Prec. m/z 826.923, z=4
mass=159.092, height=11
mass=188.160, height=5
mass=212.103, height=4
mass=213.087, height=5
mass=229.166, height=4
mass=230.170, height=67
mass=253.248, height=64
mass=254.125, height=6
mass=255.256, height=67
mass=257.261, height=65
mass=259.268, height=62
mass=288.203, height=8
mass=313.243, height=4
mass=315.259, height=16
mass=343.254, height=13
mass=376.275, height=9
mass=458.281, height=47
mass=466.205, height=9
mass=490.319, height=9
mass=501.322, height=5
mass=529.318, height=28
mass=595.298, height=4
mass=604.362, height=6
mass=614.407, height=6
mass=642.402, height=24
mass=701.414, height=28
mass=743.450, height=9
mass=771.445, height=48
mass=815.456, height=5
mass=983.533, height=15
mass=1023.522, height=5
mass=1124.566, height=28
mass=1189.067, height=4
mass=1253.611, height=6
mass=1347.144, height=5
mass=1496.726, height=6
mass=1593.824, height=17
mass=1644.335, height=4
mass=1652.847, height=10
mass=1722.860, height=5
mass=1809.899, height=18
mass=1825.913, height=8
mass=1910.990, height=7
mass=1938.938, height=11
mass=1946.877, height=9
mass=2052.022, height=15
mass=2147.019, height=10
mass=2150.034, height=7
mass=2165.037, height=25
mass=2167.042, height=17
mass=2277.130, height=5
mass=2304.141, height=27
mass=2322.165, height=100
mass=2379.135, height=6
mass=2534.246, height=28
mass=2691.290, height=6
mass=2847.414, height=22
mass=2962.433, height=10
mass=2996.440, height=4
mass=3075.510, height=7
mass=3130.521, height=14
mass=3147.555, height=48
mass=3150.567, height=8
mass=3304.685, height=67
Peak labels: nothing assigned
Interpretation: unidentified

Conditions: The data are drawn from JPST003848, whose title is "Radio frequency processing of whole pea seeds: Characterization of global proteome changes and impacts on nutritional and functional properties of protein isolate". The sample material stems from Lathyrus oleraceus subsp. oleraceus. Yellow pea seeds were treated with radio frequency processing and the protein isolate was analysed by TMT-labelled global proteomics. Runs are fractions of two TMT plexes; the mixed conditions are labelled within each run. The proteins had been digested by trypsin. The instrument was Q Exactive.